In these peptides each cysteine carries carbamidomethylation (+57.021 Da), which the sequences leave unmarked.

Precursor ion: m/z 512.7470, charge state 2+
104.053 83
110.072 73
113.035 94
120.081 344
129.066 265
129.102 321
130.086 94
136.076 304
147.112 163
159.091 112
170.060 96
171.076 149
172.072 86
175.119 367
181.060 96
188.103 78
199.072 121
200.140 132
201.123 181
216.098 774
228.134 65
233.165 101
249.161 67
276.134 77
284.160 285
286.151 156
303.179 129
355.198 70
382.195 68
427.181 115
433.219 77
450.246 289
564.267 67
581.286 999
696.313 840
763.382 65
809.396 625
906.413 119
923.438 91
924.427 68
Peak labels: 175.119 (y1) | 303.179 (y2) | 450.246 (y3) | 581.286 (y4) | 696.313 (y5) | 809.396 (y6) | 923.438 (y7) | 216.098 (b2) | 286.151 (y2-NH3) | 433.219 (y3-NH3) | 564.267 (y4-NH3) | 906.413 (y7-NH3) | 199.072 (b2-NH3) | 427.181 (b4-NH3) | 188.103 (a2) | 200.140 (internal-NL-CO) | 228.134 (internal-NL) | 276.134 (internal-FQ) | 104.053 (imm(M)) | 120.081 (imm(F))
Plausible peptides: {"TNLDMFQR": "very strong"}
Explained intensity: 67%
Bond coverage: 7 of 7
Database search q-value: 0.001
Measured neutral mass: 1023.479 Da
Cleavage: one end was not made by the enzyme
Residues whose order the peaks leave open: none

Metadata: The sample was taken from Dreissena rostriformis bugensis. The sample: material: digestive gland. Digestion protease: trypsin. The instrument in this experiment was Q Exactive HF-X.